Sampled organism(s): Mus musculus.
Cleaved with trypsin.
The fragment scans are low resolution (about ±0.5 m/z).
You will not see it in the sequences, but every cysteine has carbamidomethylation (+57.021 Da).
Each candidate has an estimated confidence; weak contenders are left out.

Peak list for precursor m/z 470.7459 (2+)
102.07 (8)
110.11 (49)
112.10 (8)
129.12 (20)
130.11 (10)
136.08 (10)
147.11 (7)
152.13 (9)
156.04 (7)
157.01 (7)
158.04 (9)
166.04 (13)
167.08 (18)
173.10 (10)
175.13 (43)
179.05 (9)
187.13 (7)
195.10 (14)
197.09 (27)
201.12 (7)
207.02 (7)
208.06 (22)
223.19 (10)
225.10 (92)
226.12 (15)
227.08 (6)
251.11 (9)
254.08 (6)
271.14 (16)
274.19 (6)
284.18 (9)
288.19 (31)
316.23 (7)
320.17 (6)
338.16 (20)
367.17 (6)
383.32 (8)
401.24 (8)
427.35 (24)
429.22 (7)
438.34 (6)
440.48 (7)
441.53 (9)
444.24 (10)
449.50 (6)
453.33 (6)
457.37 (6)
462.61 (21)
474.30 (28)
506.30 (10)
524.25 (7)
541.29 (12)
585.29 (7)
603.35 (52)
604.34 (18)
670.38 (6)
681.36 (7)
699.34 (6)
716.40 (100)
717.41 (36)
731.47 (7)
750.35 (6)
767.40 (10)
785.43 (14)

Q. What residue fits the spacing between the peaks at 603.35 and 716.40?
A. That is a gap of 113.05, so it matches leucine or isoleucine (L/I) (residue mass 113.08).

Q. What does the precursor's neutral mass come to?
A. By the relation M = (m/z − 1.00728) × 2, M is 939.477 Da.

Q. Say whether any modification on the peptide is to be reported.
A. Nope.

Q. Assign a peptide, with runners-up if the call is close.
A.
1. SHLEGELR: 99%

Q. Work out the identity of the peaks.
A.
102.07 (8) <n/a>
110.11 (49) <immonium H>
112.10 (8) <n/a>
129.12 (20) <n/a>
130.11 (10) <n/a>
136.08 (10) <n/a>
147.11 (7) <n/a>
152.13 (9) <n/a>
156.04 (7) <n/a>
157.01 (7) <n/a>
158.04 (9) <n/a>
166.04 (13) <n/a>
167.08 (18) <n/a>
173.10 (10) <n/a>
175.13 (43) <y1+>
179.05 (9) <n/a>
187.13 (7) <n/a>
195.10 (14) <n/a>
197.09 (27) <a2+>
201.12 (7) <n/a>
207.02 (7) <b2-H2O+>
208.06 (22) <n/a>
223.19 (10) <n/a>
225.10 (92) <b2+>
226.12 (15) <n/a>
227.08 (6) <n/a>
251.11 (9) <n/a>
254.08 (6) <n/a>
271.14 (16) <y2-NH3+>
274.19 (6) <n/a>
284.18 (9) <n/a>
288.19 (31) <y2+>
316.23 (7) <n/a>
320.17 (6) <b3-H2O+>
338.16 (20) <b3+>
367.17 (6) <n/a>
383.32 (8) <n/a>
401.24 (8) <n/a>
427.35 (24) <y7++>
429.22 (7) <n/a>
438.34 (6) <n/a>
440.48 (7) <n/a>
441.53 (9) <n/a>
444.24 (10) <n/a>
449.50 (6) <n/a>
453.33 (6) <n/a>
457.37 (6) <n/a>
462.61 (21) <n/a>
474.30 (28) <y4+>
506.30 (10) <b5-H2O+>
524.25 (7) <b5+>
541.29 (12) <n/a>
585.29 (7) <y5-H2O+>
603.35 (52) <y5+>
604.34 (18) <y5+ M+1>
670.38 (6) <n/a>
681.36 (7) <n/a>
699.34 (6) <y6-NH3+>
716.40 (100) <y6+>
717.41 (36) <y6+ M+1>
731.47 (7) <n/a>
750.35 (6) <n/a>
767.40 (10) <n/a>
785.43 (14) <n/a>

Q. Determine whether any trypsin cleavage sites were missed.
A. No, none.

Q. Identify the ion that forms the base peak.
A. What appears at m/z 716.40 is y6+, namely the last 6 residues (LEGELR), charge 1+.

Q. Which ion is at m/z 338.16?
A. The peak at m/z 338.16 is assigned to b3+, which represents the first 3 residues (SHL), charge 1+.

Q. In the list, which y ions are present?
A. y1, y2, y4, y5, y6 and y7.